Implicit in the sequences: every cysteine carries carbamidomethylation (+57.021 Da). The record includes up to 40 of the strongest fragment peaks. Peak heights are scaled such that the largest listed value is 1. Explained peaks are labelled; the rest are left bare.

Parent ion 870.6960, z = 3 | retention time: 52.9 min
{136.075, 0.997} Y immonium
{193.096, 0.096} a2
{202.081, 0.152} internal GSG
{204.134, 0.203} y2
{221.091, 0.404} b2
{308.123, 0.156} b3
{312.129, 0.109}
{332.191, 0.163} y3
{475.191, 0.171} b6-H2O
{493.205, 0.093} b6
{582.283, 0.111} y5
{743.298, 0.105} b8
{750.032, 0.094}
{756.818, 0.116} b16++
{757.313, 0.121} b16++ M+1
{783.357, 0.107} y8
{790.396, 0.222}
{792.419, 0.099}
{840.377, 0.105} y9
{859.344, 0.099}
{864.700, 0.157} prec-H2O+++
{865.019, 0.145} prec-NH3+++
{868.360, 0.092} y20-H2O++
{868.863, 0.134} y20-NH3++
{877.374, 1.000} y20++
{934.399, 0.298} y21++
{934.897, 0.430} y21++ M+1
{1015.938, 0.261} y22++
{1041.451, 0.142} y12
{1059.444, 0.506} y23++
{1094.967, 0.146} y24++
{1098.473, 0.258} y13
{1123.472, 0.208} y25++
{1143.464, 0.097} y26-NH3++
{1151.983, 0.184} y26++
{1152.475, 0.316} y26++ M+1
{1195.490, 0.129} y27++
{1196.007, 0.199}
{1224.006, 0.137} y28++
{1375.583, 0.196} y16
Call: YGSGGASYNPGSHGGYGGGSGGGSSYQGK [0.99]
Mods: none
Chemical formula: C109H152N34O42
Monoisotopic mass: 2609.0803 Da
Share of listed intensity explained: 91%

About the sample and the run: The specimen is from Homo sapiens. Experimental condition: material: cultured cells; method: SILAC triplex (light, medium, heavy), Q Exactive HCD DDA; mixed cell types: embryonic stem cells, embryonic stem cell-derived MSC, bone marrow-derived MSC; extract: nuclear protein fraction; fraction: 11. Fragmentation: HCD.